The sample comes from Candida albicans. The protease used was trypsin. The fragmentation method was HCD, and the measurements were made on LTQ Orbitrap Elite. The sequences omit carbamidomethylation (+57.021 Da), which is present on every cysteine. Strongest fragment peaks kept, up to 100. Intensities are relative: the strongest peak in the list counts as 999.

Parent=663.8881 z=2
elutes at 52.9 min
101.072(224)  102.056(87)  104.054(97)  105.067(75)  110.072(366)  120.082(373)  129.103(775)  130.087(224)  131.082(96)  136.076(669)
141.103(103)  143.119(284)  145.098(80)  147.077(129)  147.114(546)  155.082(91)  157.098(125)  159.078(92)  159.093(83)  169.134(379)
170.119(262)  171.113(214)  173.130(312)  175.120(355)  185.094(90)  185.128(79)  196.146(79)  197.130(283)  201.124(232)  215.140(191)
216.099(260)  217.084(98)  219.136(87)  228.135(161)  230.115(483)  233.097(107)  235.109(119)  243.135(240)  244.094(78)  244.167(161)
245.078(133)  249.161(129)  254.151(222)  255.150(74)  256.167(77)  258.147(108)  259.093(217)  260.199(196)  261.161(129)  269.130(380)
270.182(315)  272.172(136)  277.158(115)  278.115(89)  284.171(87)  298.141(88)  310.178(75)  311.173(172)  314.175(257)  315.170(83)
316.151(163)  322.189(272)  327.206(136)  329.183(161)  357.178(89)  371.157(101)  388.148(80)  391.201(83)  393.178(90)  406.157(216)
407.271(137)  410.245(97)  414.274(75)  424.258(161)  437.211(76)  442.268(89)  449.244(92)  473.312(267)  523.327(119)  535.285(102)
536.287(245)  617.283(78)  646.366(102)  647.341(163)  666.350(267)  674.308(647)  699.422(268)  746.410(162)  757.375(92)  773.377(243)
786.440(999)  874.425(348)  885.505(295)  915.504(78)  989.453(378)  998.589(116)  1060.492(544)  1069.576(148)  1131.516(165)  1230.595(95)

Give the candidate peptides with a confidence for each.
GLGTLVPSEPTKK, 99%

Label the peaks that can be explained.
  102.06 E immonium
  129.10 y1-H2O
  130.09 y1-NH3
  143.12 a2
  147.11 y1
  171.11 b2
  228.14 b3
  311.17 b4-H2O
  329.18 b4
  414.27 a5
  424.26 b5-H2O
  442.27 b5
  473.31 y4
  523.33 b6-H2O
  786.44 y7
  885.51 y8
  998.59 y9

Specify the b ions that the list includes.
b2, b3, b4 and b5.